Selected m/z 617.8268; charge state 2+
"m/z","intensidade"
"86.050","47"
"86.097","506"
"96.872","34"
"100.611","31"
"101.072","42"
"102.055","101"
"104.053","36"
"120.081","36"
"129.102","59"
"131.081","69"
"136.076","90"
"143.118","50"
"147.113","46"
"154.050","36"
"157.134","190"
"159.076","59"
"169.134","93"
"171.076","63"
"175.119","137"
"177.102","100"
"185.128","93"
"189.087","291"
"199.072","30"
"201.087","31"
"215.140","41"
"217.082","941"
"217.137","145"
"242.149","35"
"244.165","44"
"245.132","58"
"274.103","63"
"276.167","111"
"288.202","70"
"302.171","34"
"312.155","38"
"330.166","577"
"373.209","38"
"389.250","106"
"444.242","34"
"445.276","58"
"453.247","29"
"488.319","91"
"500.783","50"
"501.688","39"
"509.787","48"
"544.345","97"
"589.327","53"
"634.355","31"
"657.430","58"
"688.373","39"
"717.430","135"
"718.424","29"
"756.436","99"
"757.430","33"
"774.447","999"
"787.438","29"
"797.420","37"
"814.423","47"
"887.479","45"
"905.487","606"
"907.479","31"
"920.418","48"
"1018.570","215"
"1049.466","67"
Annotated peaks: 774.447 = y7; 217.082 = b2; 905.487 = y8; 330.166 = b3; 86.097 = Imm-L/I; 189.087 = a2; 1018.570 = y9; 217.137 = internal-LM-28; 175.119 = y1; 717.430 = y6; 276.167 = y2; 389.250 = y3; 102.055 = Imm-E; 756.436 = y7-18; 488.319 = y4; 131.081 = internal-GT-28; 159.076 = internal-GT; 245.132 = internal-LM; 500.783 = y9-18^2; 509.787 = y9^2; 887.479 = y8-18; 101.072 = Imm-Q; 215.140 = internal-IT; 312.155 = b3-18; 104.053 = Imm-M; 444.242 = y8-18^2; 302.171 = a3; 199.072 = b2-18; 453.247 = y8^2
Likeliest peptide: SELMGTQVITR [99%]
Chemical formula: C51H91N15O18S | Calculated monoisotopic mass: 1233.6387 Da | Share of listed intensity explained: 74% | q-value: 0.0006 | Observed mass: 1233.639 Da | Order not fixed by the main ion series: S1-E2, T6-Q7

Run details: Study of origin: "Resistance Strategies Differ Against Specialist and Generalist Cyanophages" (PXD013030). Digestion enzyme: trypsin. Fragmentation by HCD; spectra measured on Q Exactive.